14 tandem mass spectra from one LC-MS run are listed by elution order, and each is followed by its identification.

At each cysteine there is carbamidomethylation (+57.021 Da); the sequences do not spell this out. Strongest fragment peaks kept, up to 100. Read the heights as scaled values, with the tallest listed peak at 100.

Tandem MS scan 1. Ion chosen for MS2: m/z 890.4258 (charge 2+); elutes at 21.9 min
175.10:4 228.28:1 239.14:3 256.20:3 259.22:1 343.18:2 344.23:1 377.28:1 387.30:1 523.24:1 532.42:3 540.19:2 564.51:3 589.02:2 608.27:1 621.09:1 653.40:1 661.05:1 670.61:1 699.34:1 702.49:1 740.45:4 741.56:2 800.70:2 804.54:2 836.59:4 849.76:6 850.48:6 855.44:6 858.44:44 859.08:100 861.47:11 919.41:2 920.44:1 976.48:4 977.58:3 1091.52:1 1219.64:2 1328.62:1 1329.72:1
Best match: VRGM[Oxidation]TQDDAHIYTTR
Conf.: 0.90
Next best: -
Mods: oxidation on M4
Molecular formula: C73H118N24O26S
Cleavages seen: 5 of 14
Residues the ladder does not order: V1-R2, G3-D7, A9-H10, I11-T14
Annotation:
y(1) 175.10
y(5) 653.40
y(7) 861.47
y(8) 976.48
b(2) 256.20
b(7) 804.54
b(8) 919.41
b(10)^2 564.51
b(2)-NH3 239.14
b(8) M+1 920.44
y(8) M+1 977.58

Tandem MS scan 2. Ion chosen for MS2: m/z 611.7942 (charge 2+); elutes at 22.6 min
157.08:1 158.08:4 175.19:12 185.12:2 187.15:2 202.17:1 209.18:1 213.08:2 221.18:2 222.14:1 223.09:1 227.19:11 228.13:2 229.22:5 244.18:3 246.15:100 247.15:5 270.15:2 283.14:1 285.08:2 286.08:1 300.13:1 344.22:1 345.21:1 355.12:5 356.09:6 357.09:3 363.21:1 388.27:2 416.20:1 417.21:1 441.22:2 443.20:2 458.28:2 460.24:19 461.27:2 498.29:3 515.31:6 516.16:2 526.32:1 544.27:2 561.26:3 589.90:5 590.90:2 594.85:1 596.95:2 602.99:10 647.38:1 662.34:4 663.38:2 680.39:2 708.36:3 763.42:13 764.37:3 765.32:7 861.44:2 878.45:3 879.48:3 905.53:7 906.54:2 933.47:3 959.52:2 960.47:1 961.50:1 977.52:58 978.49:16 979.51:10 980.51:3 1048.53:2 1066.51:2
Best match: SRTDTFGPDAR
Conf.: 0.99
Next best: -
Mods: none
Molecular formula: C50H79N17O19
Cleavages seen: 8 of 10
Residues the ladder does not order: S1-R2, P8-D9
Annotation:
y(1) 175.19
y(2) 246.15
y(4) 458.28
y(5) 515.31
y(6) 662.34
y(7) 763.42
y(8) 878.45
y(9) 979.51
b(2) 244.18
b(4) 460.24
b(5) 561.26
b(6) 708.36
b(7) 765.32
b(9) 977.52
y(1)-NH3 158.08
y(2)-NH3 229.22
y(4)-NH3 441.22
y(5)-NH3 498.29
b(2)-NH3 227.19
precursor-H2O^2 602.99
b(4) M+1 461.27
y(5) M+1 516.16
y(6) M+1 663.38
y(7) M+1 764.37
b(9) M+1 978.49
y(9) M+1 980.51

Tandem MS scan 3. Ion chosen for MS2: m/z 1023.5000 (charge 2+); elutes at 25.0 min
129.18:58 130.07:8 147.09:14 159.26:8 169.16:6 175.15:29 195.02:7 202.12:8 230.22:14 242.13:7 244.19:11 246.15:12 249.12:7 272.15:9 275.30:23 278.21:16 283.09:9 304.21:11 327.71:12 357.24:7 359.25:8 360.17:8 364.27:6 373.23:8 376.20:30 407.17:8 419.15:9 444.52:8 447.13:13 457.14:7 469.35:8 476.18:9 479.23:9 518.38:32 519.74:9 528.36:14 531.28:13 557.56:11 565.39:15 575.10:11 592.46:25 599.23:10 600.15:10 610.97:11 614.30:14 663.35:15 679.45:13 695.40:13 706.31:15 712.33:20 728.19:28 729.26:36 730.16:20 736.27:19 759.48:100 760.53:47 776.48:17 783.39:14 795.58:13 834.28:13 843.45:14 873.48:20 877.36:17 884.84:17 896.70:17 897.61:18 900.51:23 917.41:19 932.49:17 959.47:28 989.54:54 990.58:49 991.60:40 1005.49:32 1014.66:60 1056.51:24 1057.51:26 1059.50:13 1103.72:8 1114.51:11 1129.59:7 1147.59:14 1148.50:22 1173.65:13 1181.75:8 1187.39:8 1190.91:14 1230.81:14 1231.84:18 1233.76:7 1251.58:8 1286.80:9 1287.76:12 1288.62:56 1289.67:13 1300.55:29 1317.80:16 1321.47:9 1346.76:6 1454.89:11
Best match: GTAQAYATNYETPLYVQR
Conf.: 0.90
Next best: -
Mods: none
Molecular formula: C91H136N24O30
Cleavages seen: 7 of 17
Residues the ladder does not order: G1-T2, Q4-Y6, T8-Y10, E11-L14, Y15-Q17
Annotation:
y(1) 175.15
y(4) 565.39
y(8) 1005.49
y(12) 1454.89
y(12)^2 728.19
b(2) 159.26
b(3) 230.22
b(6) 592.46
b(7) 663.35
a(3) 202.12
a(8) 736.27
precursor-H2O^2 1014.66

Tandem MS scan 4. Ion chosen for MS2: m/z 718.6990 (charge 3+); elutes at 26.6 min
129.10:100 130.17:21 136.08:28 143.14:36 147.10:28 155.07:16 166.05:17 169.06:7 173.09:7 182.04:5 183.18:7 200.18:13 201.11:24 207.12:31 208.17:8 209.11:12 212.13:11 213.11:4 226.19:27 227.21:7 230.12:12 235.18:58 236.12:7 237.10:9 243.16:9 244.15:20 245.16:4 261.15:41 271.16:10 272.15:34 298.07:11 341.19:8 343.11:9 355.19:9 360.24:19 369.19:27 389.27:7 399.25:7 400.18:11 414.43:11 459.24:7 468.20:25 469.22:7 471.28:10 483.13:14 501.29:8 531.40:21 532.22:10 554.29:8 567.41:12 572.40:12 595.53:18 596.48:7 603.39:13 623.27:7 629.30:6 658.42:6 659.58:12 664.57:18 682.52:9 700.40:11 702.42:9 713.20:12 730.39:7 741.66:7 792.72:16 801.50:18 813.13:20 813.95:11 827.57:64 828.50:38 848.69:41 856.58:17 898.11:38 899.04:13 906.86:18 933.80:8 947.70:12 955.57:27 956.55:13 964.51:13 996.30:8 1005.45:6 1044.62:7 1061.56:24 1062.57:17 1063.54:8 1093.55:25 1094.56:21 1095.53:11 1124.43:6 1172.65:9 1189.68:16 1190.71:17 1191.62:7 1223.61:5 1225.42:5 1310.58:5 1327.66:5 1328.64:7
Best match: KAAEATGATYEPHPAEAVVNK
Conf.: 0.99
Next best: -
Mods: none
Molecular formula: C94H148N26O32
Cleavages seen: 16 of 20
Residues the ladder does not order: K1-A2, Y10-E11, P12-H13, A15-E16
Annotation:
y(1) 147.10
y(2) 261.15
y(3) 360.24
y(4) 459.24
y(4)^2 230.12
y(7) 730.39
y(8) 827.57
y(8)^2 414.43
y(10) 1061.56
y(10)^2 531.40
b(2) 200.18
b(3) 271.16
b(4) 400.18
b(5) 471.28
b(6) 572.40
b(7) 629.30
b(8) 700.40
b(9) 801.50
b(11) 1093.55
b(13) 1327.66
b(13)^2 664.57
b(16)^2 813.13
b(17)^2 848.69
b(18)^2 898.11
b(19)^2 947.70
y(1)-H2O 129.10
y(2)-NH3 244.15
y(10)-NH3 1044.62
b(2)-H2O 182.04
b(2)-NH3 183.18
b(6)-H2O 554.29
b(13)-NH3 1310.58
a(3) or y(2)-H2O 243.16
y(9) or b(10) 964.51
y(11)-H2O or b(12)-H2O 1172.65
y(11) or b(12) 1190.71
imm(Y) 136.08
y(8) M+1 828.50
y(10) M+1 1062.57
b(11) M+1 1094.56

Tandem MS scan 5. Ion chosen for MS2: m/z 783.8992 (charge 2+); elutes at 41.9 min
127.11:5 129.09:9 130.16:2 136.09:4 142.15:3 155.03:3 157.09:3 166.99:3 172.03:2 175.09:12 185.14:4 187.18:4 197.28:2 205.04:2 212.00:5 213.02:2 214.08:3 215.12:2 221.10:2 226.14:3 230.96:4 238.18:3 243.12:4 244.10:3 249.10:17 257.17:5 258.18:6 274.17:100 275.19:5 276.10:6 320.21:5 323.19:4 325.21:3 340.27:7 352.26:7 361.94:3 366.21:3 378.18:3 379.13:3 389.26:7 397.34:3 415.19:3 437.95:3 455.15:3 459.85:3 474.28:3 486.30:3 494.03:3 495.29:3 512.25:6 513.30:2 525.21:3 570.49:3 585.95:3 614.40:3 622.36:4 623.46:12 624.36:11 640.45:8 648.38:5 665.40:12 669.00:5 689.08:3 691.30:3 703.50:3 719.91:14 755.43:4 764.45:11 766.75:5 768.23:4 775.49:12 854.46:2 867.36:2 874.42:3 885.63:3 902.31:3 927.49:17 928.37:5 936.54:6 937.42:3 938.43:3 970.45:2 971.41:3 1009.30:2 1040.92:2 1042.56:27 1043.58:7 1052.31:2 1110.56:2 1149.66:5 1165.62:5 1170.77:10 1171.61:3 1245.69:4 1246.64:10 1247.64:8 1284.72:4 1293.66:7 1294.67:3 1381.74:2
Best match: GAGPNKDYVYIDVR
Conf.: 0.99
Next best: -
Mods: none
Molecular formula: C70H107N19O22
Cleavages seen: 11 of 13
Residues the ladder does not order: G1-A2, Y10-I11
Annotation:
y(1) 175.09
y(2) 274.17
y(3) 389.26
y(5) 665.40
y(6) 764.45
y(7) 927.49
y(8) 1042.56
y(9) 1170.77
y(10) 1284.72
y(11) 1381.74
y(12)^2 719.91
b(2) 129.09
b(5) 397.34
b(7) 640.45
b(12) 1293.66
y(2)-NH3 257.17
y(5)-NH3 648.38
b(5)-H2O 379.13
b(7)-H2O 622.36
b(7)-NH3 623.46
imm(Y) 136.09
y(7) M+1 928.37
y(8) M+1 1043.58
y(9) M+1 1171.61
b(12) M+1 1294.67

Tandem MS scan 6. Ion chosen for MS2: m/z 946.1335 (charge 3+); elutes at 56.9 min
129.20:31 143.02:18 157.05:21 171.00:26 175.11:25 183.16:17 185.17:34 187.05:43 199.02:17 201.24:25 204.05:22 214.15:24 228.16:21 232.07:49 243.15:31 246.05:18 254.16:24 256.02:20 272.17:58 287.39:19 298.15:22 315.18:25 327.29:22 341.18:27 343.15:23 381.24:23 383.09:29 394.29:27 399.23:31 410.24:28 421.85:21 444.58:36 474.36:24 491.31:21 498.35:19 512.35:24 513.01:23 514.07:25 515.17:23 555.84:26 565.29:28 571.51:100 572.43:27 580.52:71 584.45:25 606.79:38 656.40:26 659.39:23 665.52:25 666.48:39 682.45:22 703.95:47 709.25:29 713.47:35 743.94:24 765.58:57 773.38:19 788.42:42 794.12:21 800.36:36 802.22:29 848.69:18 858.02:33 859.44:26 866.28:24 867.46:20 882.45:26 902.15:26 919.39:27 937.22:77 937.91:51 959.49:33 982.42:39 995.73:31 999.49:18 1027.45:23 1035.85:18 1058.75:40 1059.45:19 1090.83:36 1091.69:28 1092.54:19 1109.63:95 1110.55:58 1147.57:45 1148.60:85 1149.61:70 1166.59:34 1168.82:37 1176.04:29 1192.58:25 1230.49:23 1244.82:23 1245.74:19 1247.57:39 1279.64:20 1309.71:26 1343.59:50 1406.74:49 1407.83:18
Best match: DAYHGNTEAVTAISPSIGGETVTGPHVR
Conf.: 0.99
Next best: -
Mods: none
Molecular formula: C121H190N36O43
Cleavages seen: 15 of 27
Residues the ladder does not order: D1-A2, Y3-H4, N6-A9, V10-T11, S16-I17, E20-T21, G24-V27
Annotation:
y(1) 175.11
y(5) 565.29
y(6) 666.48
y(7) 765.58
y(9) 995.73
y(9)^2 498.35
y(11) 1109.63
y(13) 1309.71
y(14) 1406.74
y(14)^2 703.95
y(23)^2 1147.57
y(24)^2 1176.04
b(2) 187.05
b(9) 959.49
b(11)^2 580.52
b(12) 1230.49
b(13) 1343.59
y(3)-NH3 394.29
y(4)-NH3 491.31
y(11) M+1 1110.55
y(14) M+1 1407.83

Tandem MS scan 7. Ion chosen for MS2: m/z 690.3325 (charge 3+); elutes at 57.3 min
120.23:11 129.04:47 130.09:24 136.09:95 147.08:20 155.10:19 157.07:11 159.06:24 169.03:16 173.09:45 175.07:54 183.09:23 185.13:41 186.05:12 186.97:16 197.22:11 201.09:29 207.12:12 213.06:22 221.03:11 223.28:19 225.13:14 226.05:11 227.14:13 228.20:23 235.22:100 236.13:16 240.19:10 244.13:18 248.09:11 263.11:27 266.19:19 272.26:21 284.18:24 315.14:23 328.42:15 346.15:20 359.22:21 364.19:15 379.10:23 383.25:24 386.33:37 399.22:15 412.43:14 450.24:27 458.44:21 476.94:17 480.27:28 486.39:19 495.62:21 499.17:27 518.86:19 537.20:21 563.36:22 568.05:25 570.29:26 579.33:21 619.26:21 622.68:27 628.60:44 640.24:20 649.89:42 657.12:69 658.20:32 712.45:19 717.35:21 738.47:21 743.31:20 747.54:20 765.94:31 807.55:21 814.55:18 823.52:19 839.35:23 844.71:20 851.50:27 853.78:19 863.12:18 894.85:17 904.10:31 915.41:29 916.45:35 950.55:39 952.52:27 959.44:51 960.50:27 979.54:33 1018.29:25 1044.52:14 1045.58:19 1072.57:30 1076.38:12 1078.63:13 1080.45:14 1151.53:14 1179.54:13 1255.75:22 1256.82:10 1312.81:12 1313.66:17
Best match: VYEM[Oxidation]SMGPLEASRPWATK
Conf.: 0.90
Next best: VYEMSM[Oxidation]GPLEASRPWATK (0.05)
Mods: oxidation on M4
Molecular formula: C91H141N23O28S2
Cleavages seen: 9 of 17
Residues the ladder does not order: V1-Y2, S5-M6, P8-L9, A11-A16
Annotation (top candidate):
y(1) 147.08
y(2) 248.09
y(8) 916.45
y(9) 1045.58
y(11) 1255.75
y(11)^2 628.60
y(12) 1312.81
y(12)^2 657.12
y(14)^2 765.94
y(15)^2 839.35
y(16)^2 904.10
b(2) 263.11
y(1)-H2O 129.04
a(2) 235.22
a(3) 364.19
imm(Y) 136.09
imm(W) 159.06
y(11) M+1 1256.82

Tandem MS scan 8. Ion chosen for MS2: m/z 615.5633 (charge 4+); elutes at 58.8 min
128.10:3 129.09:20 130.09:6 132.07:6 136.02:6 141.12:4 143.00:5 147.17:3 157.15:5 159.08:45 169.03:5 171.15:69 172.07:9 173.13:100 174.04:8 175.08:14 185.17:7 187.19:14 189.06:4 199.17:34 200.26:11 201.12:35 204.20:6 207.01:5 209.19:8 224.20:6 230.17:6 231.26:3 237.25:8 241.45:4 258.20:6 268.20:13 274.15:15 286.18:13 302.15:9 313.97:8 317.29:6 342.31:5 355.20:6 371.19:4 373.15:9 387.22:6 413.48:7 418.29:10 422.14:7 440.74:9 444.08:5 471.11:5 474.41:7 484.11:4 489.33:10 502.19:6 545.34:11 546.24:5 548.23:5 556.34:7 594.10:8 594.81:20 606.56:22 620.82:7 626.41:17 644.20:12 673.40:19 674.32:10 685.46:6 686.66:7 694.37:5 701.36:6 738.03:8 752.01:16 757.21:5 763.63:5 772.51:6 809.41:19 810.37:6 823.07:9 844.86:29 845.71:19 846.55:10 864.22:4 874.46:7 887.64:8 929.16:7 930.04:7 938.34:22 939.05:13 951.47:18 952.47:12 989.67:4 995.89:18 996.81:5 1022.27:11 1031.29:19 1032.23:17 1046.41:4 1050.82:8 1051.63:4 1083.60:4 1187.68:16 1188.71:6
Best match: VVSIADWADDTVHVSTHHATLGK
Conf.: 0.99
Next best: -
Mods: none
Molecular formula: C108H167N31O35
Cleavages seen: 18 of 22
Residues the ladder does not order: H13-V14, S15-H17
Annotation:
y(1) 147.17
y(2) 204.20
y(3) 317.29
y(4) 418.29
y(5) 489.33
y(6) 626.41
y(6)^2 313.97
y(9) 951.47
y(11) 1187.68
y(11)^2 594.81
y(12)^2 644.20
y(13)^2 694.37
y(14)^2 752.01
y(15)^2 809.41
y(16)^2 844.86
y(17)^2 938.34
y(18)^2 995.89
y(19)^2 1031.29
b(2) 199.17
b(3) 286.18
y(1)-H2O 129.09
y(2)-NH3 187.19
b(3)-H2O 268.20
a(2) 171.15
a(3) 258.20
imm(W) 159.08
y(9) M+1 952.47
y(11) M+1 1188.71

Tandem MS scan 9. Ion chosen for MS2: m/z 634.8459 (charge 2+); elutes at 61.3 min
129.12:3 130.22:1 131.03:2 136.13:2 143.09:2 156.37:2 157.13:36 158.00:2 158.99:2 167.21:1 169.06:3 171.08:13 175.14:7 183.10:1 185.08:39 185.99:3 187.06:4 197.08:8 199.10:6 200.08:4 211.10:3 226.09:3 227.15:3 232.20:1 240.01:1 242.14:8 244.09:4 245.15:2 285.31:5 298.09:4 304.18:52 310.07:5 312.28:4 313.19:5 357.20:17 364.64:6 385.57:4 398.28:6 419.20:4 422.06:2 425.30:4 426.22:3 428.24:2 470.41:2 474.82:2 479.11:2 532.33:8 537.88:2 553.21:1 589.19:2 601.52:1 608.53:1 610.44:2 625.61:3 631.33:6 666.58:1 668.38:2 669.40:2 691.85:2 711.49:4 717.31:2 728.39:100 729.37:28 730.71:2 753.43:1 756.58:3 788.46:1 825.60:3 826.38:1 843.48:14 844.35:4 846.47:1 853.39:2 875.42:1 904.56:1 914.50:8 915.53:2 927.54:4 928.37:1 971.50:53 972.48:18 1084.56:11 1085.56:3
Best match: ALIGADPVLDER
Conf.: 0.99
Next best: -
Mods: none
Molecular formula: C55H93N15O19
Cleavages seen: 10 of 11
Residues the ladder does not order: A1-L2
Annotation:
y(1) 175.14
y(2) 304.18
y(3) 419.20
y(4) 532.33
y(5) 631.33
y(6) 728.39
y(7) 843.48
y(8) 914.50
y(9) 971.50
y(10) 1084.56
b(2) 185.08
b(3) 298.09
a(5) 398.28
a(2) or y(1)-H2O 157.13
y(6) M+1 729.37
y(7) M+1 844.35
y(8) M+1 915.53
y(9) M+1 972.48
y(10) M+1 1085.56

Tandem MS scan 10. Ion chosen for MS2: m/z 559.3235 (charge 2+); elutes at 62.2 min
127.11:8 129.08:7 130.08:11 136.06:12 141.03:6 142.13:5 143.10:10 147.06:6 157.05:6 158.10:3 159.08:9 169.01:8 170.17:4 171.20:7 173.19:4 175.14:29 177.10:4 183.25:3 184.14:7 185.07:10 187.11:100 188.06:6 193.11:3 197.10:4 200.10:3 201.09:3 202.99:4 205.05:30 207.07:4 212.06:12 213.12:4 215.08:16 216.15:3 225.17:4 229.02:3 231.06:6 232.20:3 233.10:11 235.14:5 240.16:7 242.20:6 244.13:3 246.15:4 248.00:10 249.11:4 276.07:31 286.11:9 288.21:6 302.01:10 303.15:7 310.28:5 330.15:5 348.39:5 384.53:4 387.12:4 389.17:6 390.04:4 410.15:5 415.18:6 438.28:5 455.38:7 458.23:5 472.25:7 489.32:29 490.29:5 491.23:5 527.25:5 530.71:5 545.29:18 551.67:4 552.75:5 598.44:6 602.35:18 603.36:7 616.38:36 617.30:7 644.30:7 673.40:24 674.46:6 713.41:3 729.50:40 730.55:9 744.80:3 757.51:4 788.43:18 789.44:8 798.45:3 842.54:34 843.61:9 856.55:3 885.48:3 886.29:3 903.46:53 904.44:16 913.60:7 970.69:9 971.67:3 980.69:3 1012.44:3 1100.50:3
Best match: M[Oxidation]GALLASVIAR
Conf.: 0.99
Next best: -
Mods: oxidation on M1
Molecular formula: C48H88N14O14S
Cleavages seen: 9 of 10
Residues the ladder does not order: V8-I9
Annotation:
y(1) 175.14
y(2) 246.15
y(4) 458.23
y(5) 545.29
y(6) 616.38
y(7) 729.50
y(8) 842.54
y(9) 913.60
y(10) 970.69
b(2) 205.05
b(3) 276.07
b(4) 389.17
y(6)-H2O 598.44
b(2)-H2O 187.11
a(2) 177.10
a(3) 248.00
y(6) M+1 617.30
y(7) M+1 730.55
y(8) M+1 843.61
y(10) M+1 971.67

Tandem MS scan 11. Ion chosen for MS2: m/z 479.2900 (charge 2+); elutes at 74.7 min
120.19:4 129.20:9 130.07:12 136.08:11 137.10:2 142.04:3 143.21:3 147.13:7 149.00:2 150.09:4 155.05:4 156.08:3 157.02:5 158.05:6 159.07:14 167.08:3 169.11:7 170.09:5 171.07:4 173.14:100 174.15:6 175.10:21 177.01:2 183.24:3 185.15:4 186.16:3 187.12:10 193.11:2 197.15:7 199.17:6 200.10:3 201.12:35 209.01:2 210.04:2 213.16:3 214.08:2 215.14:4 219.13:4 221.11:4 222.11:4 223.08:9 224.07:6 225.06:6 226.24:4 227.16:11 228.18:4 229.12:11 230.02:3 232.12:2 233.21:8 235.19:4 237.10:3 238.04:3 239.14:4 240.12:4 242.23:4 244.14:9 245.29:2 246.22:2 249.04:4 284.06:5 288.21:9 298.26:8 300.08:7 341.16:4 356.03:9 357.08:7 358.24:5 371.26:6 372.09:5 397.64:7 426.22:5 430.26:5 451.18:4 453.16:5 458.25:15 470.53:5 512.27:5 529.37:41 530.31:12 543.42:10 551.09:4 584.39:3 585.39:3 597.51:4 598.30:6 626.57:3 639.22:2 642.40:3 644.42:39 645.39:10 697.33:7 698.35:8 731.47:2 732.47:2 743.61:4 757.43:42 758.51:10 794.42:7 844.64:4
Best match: SLLDAGLLR
Conf.: 0.99
Next best: -
Mods: none
Molecular formula: C42H76N12O13
Cleavages seen: 6 of 8
Residues the ladder does not order: S1-L2, G6-L7
Annotation:
y(1) 175.10
y(2) 288.21
y(4) 458.25
y(5) 529.37
y(6) 644.42
y(7) 757.43
b(2) 201.12
y(1)-NH3 158.05
y(5)-NH3 512.27
a(2) 173.14
y(5) M+1 530.31
y(6) M+1 645.39
y(7) M+1 758.51

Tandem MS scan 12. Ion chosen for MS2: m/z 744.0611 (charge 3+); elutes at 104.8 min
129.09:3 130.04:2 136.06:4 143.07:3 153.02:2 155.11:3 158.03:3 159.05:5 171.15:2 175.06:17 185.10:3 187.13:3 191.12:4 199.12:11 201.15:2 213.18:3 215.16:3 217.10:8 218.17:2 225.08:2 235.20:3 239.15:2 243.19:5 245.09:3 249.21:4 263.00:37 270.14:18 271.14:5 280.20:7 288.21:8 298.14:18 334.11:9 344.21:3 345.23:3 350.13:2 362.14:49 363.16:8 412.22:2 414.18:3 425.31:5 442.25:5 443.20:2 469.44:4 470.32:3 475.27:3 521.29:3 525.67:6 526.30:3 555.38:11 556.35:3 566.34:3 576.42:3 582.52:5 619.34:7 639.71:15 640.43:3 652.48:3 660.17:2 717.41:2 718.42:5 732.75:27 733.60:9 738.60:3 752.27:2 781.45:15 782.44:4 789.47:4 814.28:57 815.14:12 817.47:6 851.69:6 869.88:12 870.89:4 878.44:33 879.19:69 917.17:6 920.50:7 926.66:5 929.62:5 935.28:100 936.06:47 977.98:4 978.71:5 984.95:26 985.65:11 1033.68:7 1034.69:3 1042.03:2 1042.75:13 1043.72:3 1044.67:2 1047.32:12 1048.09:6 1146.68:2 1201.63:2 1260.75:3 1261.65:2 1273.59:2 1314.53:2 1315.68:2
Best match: M[Oxidation]DVLEYWNIIRPELPGLR
Conf.: 0.99
Next best: -
Mods: oxidation on M1
Molecular formula: C102H160N26O28S
Cleavages seen: 12 of 17
Residues the ladder does not order: N8-R11, P12-E13, P15-G16
Annotation:
y(1) 175.06
y(2) 288.21
y(4) 442.25
y(5) 555.38
y(7) 781.45
y(11)^2 639.71
y(12)^2 732.75
y(13)^2 814.28
y(14)^2 878.44
y(15)^2 935.28
y(16)^2 984.95
y(17)^2 1042.03
b(2) 263.00
b(3) 362.14
b(4) 475.27
y(2)-H2O 270.14
y(8)-NH3 920.50
b(2)-H2O 245.09
a(3) 334.11
y(14)-NH3^2 or y(14)-H2O^2 869.88
imm(Y) 136.06
imm(W) 159.05
b(3) M+1 363.16
y(5) M+1 556.35
y(7) M+1 782.44

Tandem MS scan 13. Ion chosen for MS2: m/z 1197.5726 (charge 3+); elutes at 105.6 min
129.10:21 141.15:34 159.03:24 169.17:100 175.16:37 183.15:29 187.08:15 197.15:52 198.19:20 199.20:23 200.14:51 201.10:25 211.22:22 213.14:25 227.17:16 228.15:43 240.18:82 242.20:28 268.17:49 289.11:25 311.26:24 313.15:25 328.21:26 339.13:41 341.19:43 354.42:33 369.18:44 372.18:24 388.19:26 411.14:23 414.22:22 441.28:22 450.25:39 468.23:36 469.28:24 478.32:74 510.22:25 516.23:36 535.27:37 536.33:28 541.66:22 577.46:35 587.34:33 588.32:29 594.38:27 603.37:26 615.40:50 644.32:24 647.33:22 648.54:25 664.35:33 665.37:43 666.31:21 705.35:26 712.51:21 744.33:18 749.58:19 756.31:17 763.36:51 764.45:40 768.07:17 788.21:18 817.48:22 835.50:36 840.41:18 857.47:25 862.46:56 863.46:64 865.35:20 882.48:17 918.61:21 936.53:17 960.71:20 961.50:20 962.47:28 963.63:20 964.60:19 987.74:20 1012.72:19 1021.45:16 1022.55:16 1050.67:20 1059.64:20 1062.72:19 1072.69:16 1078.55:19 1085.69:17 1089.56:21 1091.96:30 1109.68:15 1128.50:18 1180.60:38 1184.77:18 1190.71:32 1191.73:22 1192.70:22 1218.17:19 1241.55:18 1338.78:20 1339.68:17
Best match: VPAAEFVELSDAGHTAAGDDNDAFTQVVVEFVNR
Conf.: 0.99
Next best: -
Mods: none
Molecular formula: C157H236N42O55
Cleavages seen: 17 of 33
Residues the ladder does not order: V1-P2, V7-H14, T15-D22, A23-F24
Annotation:
y(1) 175.16
y(2) 289.11
y(3) 388.19
y(4) 535.27
y(5) 664.35
y(6) 763.36
y(7) 862.46
y(8) 961.50
y(9) 1089.56
y(10) 1190.71
b(2) 197.15
b(3) 268.17
b(4) 339.13
b(5) 468.23
b(6) 615.40
b(14)^2 712.51
b(22)^2 1091.96
y(5)-NH3 647.33
b(5)-H2O 450.25
a(2) 169.17
a(3) 240.18
y(10) M+1 1191.73

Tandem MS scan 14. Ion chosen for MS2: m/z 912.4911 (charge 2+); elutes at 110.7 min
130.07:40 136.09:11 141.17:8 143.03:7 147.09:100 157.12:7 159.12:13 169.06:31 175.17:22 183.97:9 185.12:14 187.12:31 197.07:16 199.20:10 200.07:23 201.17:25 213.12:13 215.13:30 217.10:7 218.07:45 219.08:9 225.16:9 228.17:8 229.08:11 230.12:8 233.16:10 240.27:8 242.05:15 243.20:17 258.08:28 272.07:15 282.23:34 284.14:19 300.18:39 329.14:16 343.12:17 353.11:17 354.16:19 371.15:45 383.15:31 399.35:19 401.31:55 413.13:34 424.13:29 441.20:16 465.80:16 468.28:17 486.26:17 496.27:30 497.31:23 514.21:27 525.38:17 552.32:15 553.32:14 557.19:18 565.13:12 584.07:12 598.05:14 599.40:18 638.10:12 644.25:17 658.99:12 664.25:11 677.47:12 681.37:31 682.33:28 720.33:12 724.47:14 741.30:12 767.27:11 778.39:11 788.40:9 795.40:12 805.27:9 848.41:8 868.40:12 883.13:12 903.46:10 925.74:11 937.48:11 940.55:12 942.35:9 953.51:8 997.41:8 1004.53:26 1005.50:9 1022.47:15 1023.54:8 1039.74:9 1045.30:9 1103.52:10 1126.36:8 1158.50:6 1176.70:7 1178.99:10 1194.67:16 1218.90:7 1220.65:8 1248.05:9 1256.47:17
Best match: LGELTPALAAQEILDAAQ
Conf.: 0.99
Next best: -
Mods: none
Molecular formula: C80H134N20O28
Cleavages seen: 9 of 17
Residues the ladder does not order: L1-E3, P6-A7, Q11-E12, I13-A16
Annotation:
y(1) 147.09
y(2) 218.07
b(3) 300.18
b(4) 413.13
b(5) 514.21
b(7) 682.33
b(8) 795.40
b(10) 937.48
b(12) 1194.67
y(2)-H2O 200.07
y(7)-H2O 741.30
b(5)-H2O 496.27
b(7)-H2O 664.25
b(9)-H2O 848.41
b(12)-H2O 1176.70
a(2) 143.03
a(5) 486.26
a(3) or y(3)-NH3 272.07
precursor-H2O^2 903.46

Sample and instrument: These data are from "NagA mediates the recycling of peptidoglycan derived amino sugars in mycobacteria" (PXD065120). The sample is from Mycolicibacterium smegmatis. Proteins were cut into peptides with trypsin. The experiment used Orbitrap Fusion as its mass spectrometer. Expect fragment mass errors of up to 0.5 m/z.